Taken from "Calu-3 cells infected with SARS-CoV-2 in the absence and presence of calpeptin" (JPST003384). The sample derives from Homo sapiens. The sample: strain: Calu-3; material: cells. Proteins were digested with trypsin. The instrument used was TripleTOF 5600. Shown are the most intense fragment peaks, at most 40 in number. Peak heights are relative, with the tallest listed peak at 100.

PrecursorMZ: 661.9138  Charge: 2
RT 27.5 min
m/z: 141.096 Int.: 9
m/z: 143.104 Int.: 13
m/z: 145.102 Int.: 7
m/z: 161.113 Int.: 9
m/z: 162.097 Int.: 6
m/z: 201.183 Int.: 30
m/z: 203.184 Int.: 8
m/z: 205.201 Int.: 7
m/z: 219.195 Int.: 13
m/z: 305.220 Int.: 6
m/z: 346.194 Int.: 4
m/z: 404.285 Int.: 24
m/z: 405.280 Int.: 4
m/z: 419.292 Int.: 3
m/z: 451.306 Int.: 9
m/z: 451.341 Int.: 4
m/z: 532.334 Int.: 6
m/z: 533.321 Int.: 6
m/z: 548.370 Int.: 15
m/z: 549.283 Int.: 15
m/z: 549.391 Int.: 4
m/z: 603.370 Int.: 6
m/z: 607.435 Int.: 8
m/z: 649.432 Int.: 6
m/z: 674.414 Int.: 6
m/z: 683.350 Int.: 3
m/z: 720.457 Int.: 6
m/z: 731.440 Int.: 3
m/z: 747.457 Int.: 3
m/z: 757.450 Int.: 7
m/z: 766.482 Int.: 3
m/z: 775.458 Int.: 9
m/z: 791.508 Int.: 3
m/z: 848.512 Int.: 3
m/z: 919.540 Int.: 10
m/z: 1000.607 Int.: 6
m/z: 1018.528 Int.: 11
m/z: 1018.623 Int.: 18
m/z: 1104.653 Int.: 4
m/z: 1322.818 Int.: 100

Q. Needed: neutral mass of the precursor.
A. The calculation (m/z − 1.00728) × 2 returns 1321.813 Da.

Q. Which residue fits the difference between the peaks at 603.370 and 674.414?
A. Subtraction gives 71.044, which matches the residue mass of alanine (A) (71.037).

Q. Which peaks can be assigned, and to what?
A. 548.37: y2; 720.46: y4; 791.51: y5; 848.51: y6; 919.54: y7; 404.29: b1; 532.33: b3; 603.37: b4; 674.41: b5; 775.46: b6; 757.45: b6-H2O; 1322.82: p

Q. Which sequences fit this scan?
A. (itraq8)-VAGAATPK(itraq8) (prob. 99%)

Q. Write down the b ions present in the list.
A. b1, b3, b4, b5 and b6.

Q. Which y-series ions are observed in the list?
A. y2, y4, y5, y6 and y7.

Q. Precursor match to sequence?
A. From the calculated m/z, 661.9162, an error of -3.7 ppm follows.

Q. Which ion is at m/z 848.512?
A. m/z 848.512 represents y6, namely the last 6 residues (GAATPK), charge 1+.